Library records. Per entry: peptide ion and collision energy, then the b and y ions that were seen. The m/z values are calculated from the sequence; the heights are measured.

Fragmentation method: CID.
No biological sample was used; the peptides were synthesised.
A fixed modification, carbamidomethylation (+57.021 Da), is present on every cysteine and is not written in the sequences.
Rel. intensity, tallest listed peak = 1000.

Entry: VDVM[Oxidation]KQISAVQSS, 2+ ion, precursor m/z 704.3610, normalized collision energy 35
215.103;12 (b(2))
314.171;31 (b(3))
321.140;234 (y(3))
359.184;16 (b(6)^2)
420.209;124 (y(4))
459.242;17 (b(8)^2)
461.206;90 (b(4))
474.261;33 (y(9)^2)
491.246;75 (y(5))
494.760;124 (b(9)^2)
544.294;271 (b(10)^2)
578.278;388 (y(6))
589.301;105 (b(5))
597.313;209 (y(11)^2)
608.324;654 (b(11)^2)
651.840;535 (b(12)^2)
654.827;70 (y(12)^2)
691.362;52 (y(7))
717.360;88 (b(6))
819.421;55 (y(8))
830.444;965 (b(7))
917.476;281 (b(8))
947.516;85 (y(9))
988.513;528 (b(9))
1087.582;1000 (b(10))
1094.551;47 (y(10))
1193.620;5 (y(11))
1215.640;71 (b(11))
1302.672;2 (b(12))

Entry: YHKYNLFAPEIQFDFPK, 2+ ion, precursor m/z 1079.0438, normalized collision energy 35
301.130;20 (b(2))
391.234;103 (y(3))
429.224;52 (b(3))
506.261;24 (y(4))
512.261;3 (y(8)^2)
519.264;18 (b(8)^2)
567.790;14 (b(9)^2)
592.288;89 (b(4))
596.306;3 (y(10)^2)
632.311;13 (b(10)^2)
653.329;66 (y(5))
669.840;10 (y(11)^2)
706.331;87 (b(5))
726.382;9 (y(12)^2)
781.388;79 (y(6))
783.404;8 (y(13)^2)
819.415;272 (b(6))
826.417;19 (b(13)^2)
864.935;21 (y(14)^2)
883.930;48 (b(14)^2)
894.472;90 (y(7))
928.983;678 (y(15)^2)
957.465;194 (b(15)^2)
966.483;403 (b(7))
997.512;123 (y(16)^2)
1005.991;130 (b(16)^2)
1023.515;59 (y(8))
1037.520;874 (b(8))
1120.567;1000 (y(9))
1134.573;31 (b(9))
1191.604;613 (y(10))
1263.616;63 (b(10))
1338.673;591 (y(11))
1376.700;131 (b(11))
1451.757;190 (y(12))
1504.758;72 (b(12))
1565.800;253 (y(13))
1651.827;37 (b(13))
1728.863;313 (y(14))
1766.854;280 (b(14))
1856.958;63 (y(15))
1913.922;108 (b(15))
1994.017;4 (y(16))

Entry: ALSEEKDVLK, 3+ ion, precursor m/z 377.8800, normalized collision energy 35
147.113;4 (y(1))
180.136;1 (y(3)^2)
185.128;71 (b(2))
237.650;1 (y(4)^2)
260.197;3 (y(2))
272.160;2 (b(3))
301.697;3 (y(5)^2)
329.674;2 (b(6)^2)
359.265;9 (y(3))
366.219;48 (y(6)^2)
387.187;1 (b(7)^2)
401.203;2 (b(4))
430.740;4 (y(7)^2)
436.722;1 (b(8)^2)
474.292;1000 (y(4))
493.264;2 (b(9)^2)
530.798;96 (y(9)^2)
602.387;1 (y(5))
658.341;1 (b(6))
731.430;4 (y(6))
773.368;1 (b(7))
860.472;1 (y(7))
872.436;1 (b(8))
947.504;1 (y(8))
985.520;1 (b(9))

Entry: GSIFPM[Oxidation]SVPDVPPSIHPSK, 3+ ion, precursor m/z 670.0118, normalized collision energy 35
234.145;7 (y(2))
258.145;50 (b(3))
291.174;1 (y(5)^2)
331.198;19 (y(3))
383.216;9 (y(7)^2)
405.213;105 (b(4))
431.743;353 (y(8)^2)
468.257;9 (y(4))
481.277;53 (y(9)^2)
502.266;8 (b(5))
581.341;31 (y(5))
587.317;167 (y(11)^2)
636.851;49 (y(12)^2)
649.301;63 (b(6))
736.333;16 (b(7))
753.885;22 (y(14)^2)
765.425;78 (y(7))
802.411;1000 (y(15)^2)
835.402;38 (b(8))
839.419;23 (b(16)^2)
862.478;95 (y(8))
875.945;348 (y(16)^2)
887.945;7 (b(17)^2)
931.461;82 (b(18)^2)
932.455;50 (b(9))
932.487;50 (y(17)^2)
961.547;11 (y(9))
976.003;1 (y(18)^2)
1047.482;23 (b(10))
1076.573;5 (y(10))
1146.550;57 (b(11))
1173.626;27 (y(11))
1243.603;1 (b(12))
1340.656;2 (b(13))

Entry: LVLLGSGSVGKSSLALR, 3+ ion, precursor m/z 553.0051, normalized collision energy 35
175.119;4 (y(1))
213.160;140 (b(2))
280.182;4 (y(5)^2)
288.203;10 (y(2))
326.244;100 (b(3))
359.240;42 (y(3))
416.256;15 (y(8)^2)
439.328;121 (b(4))
465.790;16 (y(9)^2)
472.324;58 (y(4))
496.349;43 (b(5))
506.314;9 (b(11)^2)
509.306;31 (y(10)^2)
537.817;60 (y(11)^2)
559.356;14 (y(5))
581.333;61 (y(12)^2)
583.381;12 (b(6))
593.346;47 (b(13)^2)
609.844;685 (y(13)^2)
640.403;20 (b(7))
646.388;21 (y(6))
649.888;46 (b(14)^2)
666.386;393 (y(14)^2)
685.406;21 (b(15)^2)
722.928;1000 (y(15)^2)
727.435;12 (b(8))
741.948;18 (b(16)^2)
772.462;42 (y(16)^2)
774.483;6 (y(7))
826.503;5 (b(9))
831.505;3 (y(8))
883.525;5 (b(10))
930.573;2 (y(9))
1011.620;1 (b(11))
1017.605;1 (y(10))
1074.627;1 (y(11))
1098.652;2 (b(12))
1185.684;1 (b(13))